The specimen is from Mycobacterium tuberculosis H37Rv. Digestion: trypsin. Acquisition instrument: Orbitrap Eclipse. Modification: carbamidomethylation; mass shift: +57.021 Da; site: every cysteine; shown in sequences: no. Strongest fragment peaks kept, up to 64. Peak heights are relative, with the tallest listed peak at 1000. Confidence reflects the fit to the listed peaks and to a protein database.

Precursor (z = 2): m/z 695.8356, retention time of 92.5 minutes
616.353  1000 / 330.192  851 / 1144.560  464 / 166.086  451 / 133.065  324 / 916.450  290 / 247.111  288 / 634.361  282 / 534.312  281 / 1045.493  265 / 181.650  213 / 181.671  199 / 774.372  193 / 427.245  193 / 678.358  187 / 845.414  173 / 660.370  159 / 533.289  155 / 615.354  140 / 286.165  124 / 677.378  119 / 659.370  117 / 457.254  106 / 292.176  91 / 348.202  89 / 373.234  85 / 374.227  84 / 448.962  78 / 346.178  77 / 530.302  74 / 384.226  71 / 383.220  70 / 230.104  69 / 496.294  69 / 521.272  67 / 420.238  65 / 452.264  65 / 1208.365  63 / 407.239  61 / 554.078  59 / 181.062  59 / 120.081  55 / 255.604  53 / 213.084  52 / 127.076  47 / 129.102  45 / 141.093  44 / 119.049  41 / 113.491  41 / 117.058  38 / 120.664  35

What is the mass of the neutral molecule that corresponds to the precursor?
A neutral mass of 1389.657 Da follows from (m/z − 1.00728) × 2.

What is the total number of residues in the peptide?
The peptide is 13 residues long.

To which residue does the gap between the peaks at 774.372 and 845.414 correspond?
Subtraction gives 71.042, which matches the residue mass of alanine (A) (71.037).

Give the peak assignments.
530.302 is y5; 774.372 is y7; 845.414 is y8; 916.450 is y9; 1045.493 is y10; 1144.560 is y11; 247.111 is b2; 346.178 is b3

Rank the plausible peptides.
VM[+15.9949]VEAADEGVAQR (99%)

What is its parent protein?
Phosphoglucosamine mutase (glmM, P9WN41), residues 423 to 435.

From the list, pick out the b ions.
b2 and b3.

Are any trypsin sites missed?
No.

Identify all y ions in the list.
y5, y7, y8, y9, y10 and y11.